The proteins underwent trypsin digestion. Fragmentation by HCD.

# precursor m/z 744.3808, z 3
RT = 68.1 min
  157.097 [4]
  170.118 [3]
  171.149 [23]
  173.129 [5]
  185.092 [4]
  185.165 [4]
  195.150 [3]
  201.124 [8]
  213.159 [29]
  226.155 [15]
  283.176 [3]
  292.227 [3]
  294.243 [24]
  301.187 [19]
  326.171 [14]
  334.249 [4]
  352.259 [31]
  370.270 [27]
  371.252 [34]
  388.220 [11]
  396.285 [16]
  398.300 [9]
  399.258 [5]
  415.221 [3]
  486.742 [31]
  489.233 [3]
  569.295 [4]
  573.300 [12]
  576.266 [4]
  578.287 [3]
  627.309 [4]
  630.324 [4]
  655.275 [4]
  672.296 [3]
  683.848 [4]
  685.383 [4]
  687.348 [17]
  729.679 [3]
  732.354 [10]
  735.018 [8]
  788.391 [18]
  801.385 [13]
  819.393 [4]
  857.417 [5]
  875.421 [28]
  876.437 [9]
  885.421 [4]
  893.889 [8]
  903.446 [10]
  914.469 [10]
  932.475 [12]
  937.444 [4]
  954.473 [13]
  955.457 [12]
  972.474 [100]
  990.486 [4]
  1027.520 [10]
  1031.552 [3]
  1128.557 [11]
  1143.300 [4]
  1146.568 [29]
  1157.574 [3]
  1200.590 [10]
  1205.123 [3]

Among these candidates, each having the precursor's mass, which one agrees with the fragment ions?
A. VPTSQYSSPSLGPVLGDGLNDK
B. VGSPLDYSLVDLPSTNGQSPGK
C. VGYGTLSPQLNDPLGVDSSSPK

Answer: B (VGSPLDYSLVDLPSTNGQSPGK). b and y ions with a match: 0 for A, 16 for B and 2 for C.

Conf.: almost certain
Peak labels: 157.097 (b2) | 173.129 (SL-CO internal) | 185.092 (SP internal) | 185.165 (LV-CO internal) | 201.124 (SL internal) | 213.159 (LV internal) | 283.176 (y3-H2O) | 301.187 (y3) | 326.171 (PLD internal) | 388.220 (y4) | 415.221 (SLVD internal) | 486.742 (y10++) | 489.233 (PLDY internal) | 569.295 (b6) | 573.300 (y6) | 576.266 (PLDYS internal) | 687.348 (y7) | 732.354 (b7) | 788.391 (y8) | 801.385 (b8-H2O) | 819.393 (b8) | 857.417 (y9-H2O) | 875.421 (y9) | 914.469 (b9-H2O) | 932.475 (b9) | 954.473 (y10-H2O) | 955.457 (y10-NH3) | 972.474 (y10) | 1031.552 (b10) | 1128.557 (b11-H2O) | 1146.568 (b11) | 1200.590 (y12)